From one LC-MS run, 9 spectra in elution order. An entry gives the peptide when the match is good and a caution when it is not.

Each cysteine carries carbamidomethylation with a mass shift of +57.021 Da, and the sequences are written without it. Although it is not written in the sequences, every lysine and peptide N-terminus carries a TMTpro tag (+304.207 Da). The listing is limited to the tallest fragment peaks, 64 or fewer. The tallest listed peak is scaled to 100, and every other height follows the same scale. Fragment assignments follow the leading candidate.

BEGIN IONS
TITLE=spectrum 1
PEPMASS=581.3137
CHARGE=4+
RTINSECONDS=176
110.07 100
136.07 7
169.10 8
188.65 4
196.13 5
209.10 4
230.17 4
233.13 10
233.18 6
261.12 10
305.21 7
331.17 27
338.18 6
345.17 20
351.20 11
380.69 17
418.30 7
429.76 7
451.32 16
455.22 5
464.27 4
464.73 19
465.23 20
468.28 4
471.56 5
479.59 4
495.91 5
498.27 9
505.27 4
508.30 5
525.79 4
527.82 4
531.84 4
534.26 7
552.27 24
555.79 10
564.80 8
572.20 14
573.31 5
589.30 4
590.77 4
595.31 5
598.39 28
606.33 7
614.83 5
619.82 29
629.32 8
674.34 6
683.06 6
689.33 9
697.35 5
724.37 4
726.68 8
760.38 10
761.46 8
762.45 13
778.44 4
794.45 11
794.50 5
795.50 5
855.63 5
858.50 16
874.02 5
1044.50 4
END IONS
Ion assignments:
y1: 451.32
y2: 598.39
y3: 761.46
y4: 858.50
y4^2+: 429.76
b2: 552.27
b3: 689.33
b3^2+: 345.17
b4: 760.38
b4^2+: 380.69
b6^2+: 464.73
b8^2+: 564.80
b10^2+: 697.35
b10^3+: 465.23
b2-18: 534.26
b7-18^2+: 505.27
b8-18^2+: 555.79
b9-18^2+: 619.82
b11-17^2+: 724.37
AP internal: 169.10
HA internal: 209.10
PY-28 internal: 233.13
PY internal: 261.12
immonium H: 110.07
immonium Y: 136.07
intact tag: 305.21
Rank 1: SCHAPAVTQHAPYFK
ID confidence: 99%
Alternatives: none in contention
Formula: C93[13C]14H162N24[15N]4O27S
Calculated mass: 2321.2236 Da
Precursor error: +0.9 ppm
Explained intensity: 62%
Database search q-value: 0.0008
Order taken from the database: S1-C2, P5-A6, V7-T8, Q9-H10

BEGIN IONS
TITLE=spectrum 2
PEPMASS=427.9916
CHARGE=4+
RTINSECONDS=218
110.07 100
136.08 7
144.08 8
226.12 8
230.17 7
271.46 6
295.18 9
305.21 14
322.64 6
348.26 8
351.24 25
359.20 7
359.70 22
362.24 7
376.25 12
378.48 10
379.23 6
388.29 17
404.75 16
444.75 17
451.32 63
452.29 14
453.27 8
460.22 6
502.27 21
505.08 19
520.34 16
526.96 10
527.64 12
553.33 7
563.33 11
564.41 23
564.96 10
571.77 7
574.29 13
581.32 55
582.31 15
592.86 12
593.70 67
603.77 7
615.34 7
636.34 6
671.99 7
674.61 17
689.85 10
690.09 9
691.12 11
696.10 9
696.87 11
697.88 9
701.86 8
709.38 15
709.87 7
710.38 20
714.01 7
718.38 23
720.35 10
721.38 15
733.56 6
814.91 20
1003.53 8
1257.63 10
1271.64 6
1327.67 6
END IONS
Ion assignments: no assignments
Rank 1: no peptide assigned

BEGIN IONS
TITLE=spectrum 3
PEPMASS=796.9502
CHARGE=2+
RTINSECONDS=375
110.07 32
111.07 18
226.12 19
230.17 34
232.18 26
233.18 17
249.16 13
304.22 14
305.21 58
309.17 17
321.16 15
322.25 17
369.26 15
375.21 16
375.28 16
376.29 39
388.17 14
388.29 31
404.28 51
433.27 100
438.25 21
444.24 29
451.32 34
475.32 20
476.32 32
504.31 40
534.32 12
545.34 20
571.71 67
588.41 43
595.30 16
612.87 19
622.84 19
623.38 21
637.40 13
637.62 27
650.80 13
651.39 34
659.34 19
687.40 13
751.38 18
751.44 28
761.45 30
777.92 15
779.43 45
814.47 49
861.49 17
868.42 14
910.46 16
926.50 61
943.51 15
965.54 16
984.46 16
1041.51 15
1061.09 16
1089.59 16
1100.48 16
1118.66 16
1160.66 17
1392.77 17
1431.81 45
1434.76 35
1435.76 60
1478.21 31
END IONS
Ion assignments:
y1: 451.32
y4: 814.47
y6: 1089.59
b1: 433.27
b2: 504.31
b3: 651.39
b4: 779.43
b5: 926.50
a2: 476.32
a3: 623.38
a4: 751.44
intact tag: 305.21
Rank 1: QAFQFTDK
ID confidence: 95%
Alternatives: none in contention
Formula: C61[13C]14H115N13[15N]4O20
Calculated mass: 1591.8855 Da
Precursor error: +0.2 ppm
Explained intensity: 30%
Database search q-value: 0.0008
Order taken from the database: T6-D7

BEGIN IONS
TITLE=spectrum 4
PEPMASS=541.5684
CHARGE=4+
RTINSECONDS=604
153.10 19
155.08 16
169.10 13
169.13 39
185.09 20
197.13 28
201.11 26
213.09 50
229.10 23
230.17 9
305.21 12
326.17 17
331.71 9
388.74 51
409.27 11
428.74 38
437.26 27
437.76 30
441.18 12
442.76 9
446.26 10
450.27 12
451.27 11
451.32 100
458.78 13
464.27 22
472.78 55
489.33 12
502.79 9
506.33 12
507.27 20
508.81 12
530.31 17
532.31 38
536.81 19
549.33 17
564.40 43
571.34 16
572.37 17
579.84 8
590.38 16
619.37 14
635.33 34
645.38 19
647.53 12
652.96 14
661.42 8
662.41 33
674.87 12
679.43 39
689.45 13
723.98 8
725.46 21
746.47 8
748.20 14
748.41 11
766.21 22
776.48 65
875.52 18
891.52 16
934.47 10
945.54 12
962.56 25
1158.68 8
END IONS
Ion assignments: no assignments
Rank 1: unknown

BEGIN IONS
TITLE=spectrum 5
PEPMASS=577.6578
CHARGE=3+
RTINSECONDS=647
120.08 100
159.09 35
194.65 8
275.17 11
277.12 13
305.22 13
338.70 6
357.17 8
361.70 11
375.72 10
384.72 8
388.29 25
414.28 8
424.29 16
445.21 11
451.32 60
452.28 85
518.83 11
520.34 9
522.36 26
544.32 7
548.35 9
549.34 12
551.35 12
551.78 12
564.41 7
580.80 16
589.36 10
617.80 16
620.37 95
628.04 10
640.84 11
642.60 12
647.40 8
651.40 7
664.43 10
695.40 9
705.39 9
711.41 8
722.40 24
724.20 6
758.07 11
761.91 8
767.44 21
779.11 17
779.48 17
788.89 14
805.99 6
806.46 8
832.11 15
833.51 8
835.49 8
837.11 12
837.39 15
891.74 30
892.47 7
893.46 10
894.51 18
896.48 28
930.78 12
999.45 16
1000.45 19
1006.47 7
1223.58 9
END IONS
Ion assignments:
y1: 451.32
y2: 520.34
y4: 722.40
y4^2+: 361.70
y5: 835.49
b1: 452.28
b2: 549.34
b3: 620.37
b4: 767.44
b5: 896.48
y3-18: 589.36
y4-17: 705.39
a1: 424.29
FE internal: 277.12
PAFE internal: 445.21
immonium F: 120.08
intact tag: 305.22
Rank 1: FPAFELDSS(-h2o)K
ID confidence: 75%
Alternatives: FPAFELDS(-h2o)SK (10%)
The peaks do not settle the modification site.

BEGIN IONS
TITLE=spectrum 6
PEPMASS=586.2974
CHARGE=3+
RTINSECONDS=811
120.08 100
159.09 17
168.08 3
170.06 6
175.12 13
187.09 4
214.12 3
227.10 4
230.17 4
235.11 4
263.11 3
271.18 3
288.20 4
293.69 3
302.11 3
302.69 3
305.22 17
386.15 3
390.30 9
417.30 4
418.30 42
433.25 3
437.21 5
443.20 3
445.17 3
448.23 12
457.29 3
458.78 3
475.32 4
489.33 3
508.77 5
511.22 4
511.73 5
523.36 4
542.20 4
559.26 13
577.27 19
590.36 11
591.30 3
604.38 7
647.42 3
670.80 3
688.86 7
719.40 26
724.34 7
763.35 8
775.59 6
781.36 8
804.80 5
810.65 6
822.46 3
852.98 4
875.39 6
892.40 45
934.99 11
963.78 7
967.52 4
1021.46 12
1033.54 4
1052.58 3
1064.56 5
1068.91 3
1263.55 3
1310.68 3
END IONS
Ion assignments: no assignments
Rank 1: unassigned

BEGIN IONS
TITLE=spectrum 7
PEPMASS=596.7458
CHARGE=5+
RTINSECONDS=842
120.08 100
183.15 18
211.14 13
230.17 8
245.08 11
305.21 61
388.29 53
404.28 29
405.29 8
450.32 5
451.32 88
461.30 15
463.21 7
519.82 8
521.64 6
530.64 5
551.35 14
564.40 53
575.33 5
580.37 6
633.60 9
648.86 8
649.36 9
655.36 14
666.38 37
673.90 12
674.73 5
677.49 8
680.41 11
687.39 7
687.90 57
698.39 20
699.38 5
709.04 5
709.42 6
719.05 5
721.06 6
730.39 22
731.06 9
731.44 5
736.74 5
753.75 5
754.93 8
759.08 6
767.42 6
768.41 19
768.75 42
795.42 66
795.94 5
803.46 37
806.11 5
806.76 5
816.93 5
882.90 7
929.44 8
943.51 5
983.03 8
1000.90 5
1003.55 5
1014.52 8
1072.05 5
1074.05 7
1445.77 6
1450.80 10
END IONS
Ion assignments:
y1: 451.32
y2: 564.40
y3: 677.49
y8^2+: 648.86
y9^2+: 698.39
y10^2+: 754.93
y11^2+: 803.46
b1: 404.28
b2: 551.35
b3: 666.38
b4: 795.42
b6^2+: 687.90
a4: 767.42
PL-28 internal: 183.15
PL internal: 211.14
DE internal: 245.08
FK internal: 580.37
EFK internal: 709.42
immonium F: 120.08
intact tag: 305.21
y8^2+ isotope: 649.36
Rank 1: VFDEFKPLVEEPQNLIK with a sodium ion in place of a proton (+21.982 Da) (unlocalised)
ID confidence: 90%
Alternatives: none in contention

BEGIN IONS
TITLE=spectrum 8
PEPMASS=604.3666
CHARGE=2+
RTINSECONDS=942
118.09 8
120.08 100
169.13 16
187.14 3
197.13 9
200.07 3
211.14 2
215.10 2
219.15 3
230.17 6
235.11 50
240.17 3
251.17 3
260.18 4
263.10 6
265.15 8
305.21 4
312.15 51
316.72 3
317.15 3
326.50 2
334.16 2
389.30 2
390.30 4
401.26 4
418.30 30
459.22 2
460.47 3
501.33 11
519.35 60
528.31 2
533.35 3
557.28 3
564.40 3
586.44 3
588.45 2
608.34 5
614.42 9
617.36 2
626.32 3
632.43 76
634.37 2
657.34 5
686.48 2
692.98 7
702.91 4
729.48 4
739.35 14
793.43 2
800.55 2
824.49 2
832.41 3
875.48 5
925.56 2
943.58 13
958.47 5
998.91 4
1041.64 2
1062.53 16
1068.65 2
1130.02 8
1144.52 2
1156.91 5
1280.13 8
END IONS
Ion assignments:
y1: 118.09
y2: 265.15
b1: 418.30
b2: 519.35
b3: 632.43
b4: 729.48
b6: 943.58
b2-18: 501.33
b3-18: 614.42
b6-18: 925.56
a1: 390.30
PV-28 internal: 169.13
PV internal: 197.13
LP internal: 211.14
VD internal: 215.10
DF-28 internal: 235.11
DF internal: 263.10
PVD internal: 312.15
PVDF internal: 459.22
immonium F: 120.08
intact tag: 305.21
Rank 1: ITLPVDFV
ID confidence: 99%
Alternatives: none in contention
Formula: C52[13C]7H95N9[15N]2O15
Calculated mass: 1206.7185 Da
Precursor error: +0.2 ppm
Explained intensity: 73%
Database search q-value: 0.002
Order taken from the database: V5-D6

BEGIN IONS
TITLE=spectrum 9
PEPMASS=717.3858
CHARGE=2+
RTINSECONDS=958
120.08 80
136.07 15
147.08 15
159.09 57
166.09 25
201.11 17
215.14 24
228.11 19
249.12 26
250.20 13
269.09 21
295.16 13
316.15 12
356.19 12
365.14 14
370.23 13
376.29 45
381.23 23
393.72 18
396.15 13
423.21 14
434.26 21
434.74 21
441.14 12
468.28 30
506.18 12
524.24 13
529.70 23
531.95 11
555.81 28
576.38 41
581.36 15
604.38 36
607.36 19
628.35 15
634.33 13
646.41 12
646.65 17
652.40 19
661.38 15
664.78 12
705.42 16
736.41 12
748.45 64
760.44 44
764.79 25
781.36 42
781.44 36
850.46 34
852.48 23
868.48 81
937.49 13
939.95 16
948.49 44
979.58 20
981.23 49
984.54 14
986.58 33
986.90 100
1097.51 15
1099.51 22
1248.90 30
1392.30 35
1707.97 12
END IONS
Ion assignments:
y1: 166.09
b1: 468.28
b2: 581.36
b3: 652.40
b4: 781.44
b5: 868.48
y2-18: 249.12
b5-18: 850.46
immonium F: 120.08
immonium Y: 136.07
immonium W: 159.09
Rank 1: YLAESWLTF
ID confidence: 99%
Alternatives: none in contention
Formula: C64[13C]7H101N11[15N]2O18
Calculated mass: 1432.7563 Da
Precursor error: +0.5 ppm
Explained intensity: 25%
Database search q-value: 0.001
Order taken from the database: W6-T8

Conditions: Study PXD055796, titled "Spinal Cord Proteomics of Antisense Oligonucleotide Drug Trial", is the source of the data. Sample origin: Homo sapiens. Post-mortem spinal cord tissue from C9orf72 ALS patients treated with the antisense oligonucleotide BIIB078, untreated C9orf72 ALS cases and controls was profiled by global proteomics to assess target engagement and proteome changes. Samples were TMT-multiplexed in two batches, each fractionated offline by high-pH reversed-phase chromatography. Recorded for this sample: run type: fraction series; material: spinal cord tissue; extract: high-pH reversed-phase peptide fraction; fraction: 06. Digestion of the proteins employed trypsin. These are HCD spectra acquired on Orbitrap Astral.